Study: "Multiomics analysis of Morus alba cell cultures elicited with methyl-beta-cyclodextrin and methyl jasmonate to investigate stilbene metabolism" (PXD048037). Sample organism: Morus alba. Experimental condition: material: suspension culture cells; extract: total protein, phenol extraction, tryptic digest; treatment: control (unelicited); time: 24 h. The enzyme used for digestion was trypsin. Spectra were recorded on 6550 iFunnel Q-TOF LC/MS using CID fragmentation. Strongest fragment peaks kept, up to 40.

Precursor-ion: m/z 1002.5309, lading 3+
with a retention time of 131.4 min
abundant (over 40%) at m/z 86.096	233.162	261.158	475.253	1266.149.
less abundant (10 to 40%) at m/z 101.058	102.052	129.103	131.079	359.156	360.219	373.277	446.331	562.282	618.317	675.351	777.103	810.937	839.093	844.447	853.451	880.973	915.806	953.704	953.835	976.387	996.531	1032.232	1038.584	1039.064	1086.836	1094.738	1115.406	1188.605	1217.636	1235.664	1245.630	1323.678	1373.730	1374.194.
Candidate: FLVDPQTEGIILIGEIGGTAEEDAAALIK with a sodium ion in place of a proton (+21.982 Da); the site is not settled (40%)
Observed mass: 3004.571 Da
Annotation: 373.277 [y3], 1188.605 [y12], 1245.630 [y13], 1217.636 [y24++], 1266.149 [y25++], 1323.678 [y26++], 915.806 [y27+++], 261.158 [b2], 475.253 [b4], 129.103 [y1-H2O], 233.162 [a2], 996.531 [precursor-H2O+++], 359.156 [internal QTE], 86.096 [immonium L/I]